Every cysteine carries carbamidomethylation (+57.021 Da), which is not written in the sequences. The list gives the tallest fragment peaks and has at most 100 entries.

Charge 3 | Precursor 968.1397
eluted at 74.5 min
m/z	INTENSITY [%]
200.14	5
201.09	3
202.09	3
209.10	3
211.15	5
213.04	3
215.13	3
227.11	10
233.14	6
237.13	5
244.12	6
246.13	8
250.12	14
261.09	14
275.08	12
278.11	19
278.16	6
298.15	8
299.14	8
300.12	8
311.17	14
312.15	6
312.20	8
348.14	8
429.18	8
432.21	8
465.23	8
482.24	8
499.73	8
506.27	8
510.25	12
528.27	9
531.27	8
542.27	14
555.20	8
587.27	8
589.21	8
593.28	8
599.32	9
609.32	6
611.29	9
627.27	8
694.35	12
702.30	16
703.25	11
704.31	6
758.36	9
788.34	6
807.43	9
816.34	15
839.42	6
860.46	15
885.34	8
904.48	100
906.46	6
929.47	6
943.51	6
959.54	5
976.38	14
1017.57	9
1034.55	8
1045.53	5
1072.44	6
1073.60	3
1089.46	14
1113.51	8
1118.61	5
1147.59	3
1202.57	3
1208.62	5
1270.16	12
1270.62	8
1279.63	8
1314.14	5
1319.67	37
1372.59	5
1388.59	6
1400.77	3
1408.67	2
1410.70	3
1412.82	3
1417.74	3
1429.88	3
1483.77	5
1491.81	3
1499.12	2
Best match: NCPEAMICIIANPVNSTIPITSEVMK (99%)
Modifications: only the fixed ones; Molecular formula: C123H208N32O40S4; Theoretical neutral mass: 2901.4108 Da; Share of listed intensity explained: 41%; Neutral mass: 2901.397 Da
Annotation: 278.16 y(2) | 506.27 y(4) | 593.28 y(5) | 694.35 y(6) | 807.43 y(7) | 904.48 y(8) | 1017.57 y(9) | 1118.61 y(10) | 1319.67 y(12) | 275.08 b(2) | 703.25 b(6) | 816.34 b(7) | 976.38 b(8) | 1089.46 b(9) | 1400.77 y(13)-H2O | 1072.44 b(9)-NH3 | 311.17 int. NPV | 542.27 int. PEAMI | 702.30 int. PEAMIC

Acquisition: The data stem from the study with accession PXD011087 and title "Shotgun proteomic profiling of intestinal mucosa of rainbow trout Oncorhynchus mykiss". The biological source of the sample is Oncorhynchus mykiss. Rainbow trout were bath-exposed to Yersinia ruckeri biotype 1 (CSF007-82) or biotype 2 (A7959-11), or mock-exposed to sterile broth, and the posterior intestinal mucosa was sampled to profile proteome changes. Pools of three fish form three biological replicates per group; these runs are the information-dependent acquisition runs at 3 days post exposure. Experimental condition: material: posterior intestinal mucosa; treatment: mock exposure (sterile tryptic soya broth); time: 3 days post exposure; extract: FASP tryptic digest. Protein digestion was performed with trypsin. Instrument: TripleTOF 5600.